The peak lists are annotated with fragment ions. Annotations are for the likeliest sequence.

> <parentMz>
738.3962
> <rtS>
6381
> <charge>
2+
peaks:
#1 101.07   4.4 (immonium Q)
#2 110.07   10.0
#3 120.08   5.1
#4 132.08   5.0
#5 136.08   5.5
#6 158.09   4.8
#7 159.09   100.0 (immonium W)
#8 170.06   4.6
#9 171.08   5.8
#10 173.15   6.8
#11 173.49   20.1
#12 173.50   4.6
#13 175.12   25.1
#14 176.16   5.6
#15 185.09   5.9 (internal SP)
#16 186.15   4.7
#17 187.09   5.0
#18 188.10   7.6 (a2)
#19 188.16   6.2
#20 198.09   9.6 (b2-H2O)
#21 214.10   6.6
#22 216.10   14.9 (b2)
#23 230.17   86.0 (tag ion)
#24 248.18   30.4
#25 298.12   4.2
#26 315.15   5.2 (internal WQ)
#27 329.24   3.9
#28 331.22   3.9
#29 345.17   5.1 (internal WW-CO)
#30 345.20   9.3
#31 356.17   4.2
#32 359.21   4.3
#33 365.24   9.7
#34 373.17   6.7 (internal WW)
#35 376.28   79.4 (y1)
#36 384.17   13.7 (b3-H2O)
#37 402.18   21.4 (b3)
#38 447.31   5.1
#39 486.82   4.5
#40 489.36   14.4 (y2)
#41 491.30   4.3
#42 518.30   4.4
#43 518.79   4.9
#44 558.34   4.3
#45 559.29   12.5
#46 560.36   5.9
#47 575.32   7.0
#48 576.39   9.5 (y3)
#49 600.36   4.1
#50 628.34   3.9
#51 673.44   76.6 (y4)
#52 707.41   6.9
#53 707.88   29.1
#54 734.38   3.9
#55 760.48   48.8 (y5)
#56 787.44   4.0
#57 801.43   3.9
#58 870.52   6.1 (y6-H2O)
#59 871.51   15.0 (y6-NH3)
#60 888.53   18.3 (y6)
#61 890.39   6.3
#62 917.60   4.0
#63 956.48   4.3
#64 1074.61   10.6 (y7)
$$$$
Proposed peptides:
1. NTWWQSPSIK(+229.16)	99%
PTMs: a TMT 6/10/11-plex tag on K10; Molecular formula: C66[13C]4H103N16[15N]O18; Theoretical neutral mass: 1474.7772 Da; Precursor error: +0.5 ppm; Backbone bonds with an ion: 8 of 9; Precursor neutral mass: 1474.778 Da; Order not fixed by the main ion series: N1-T2

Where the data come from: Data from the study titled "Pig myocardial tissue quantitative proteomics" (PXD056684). Biological source: Sus scrofa domesticus. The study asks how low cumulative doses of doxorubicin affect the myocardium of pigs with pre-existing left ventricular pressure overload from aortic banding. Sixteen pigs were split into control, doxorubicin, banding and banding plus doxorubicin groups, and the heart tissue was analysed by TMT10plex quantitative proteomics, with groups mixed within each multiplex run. Sample conditions: strain: Large White; material: myocardial tissue. The protease used was trypsin. Measured on Orbitrap Fusion (HCD).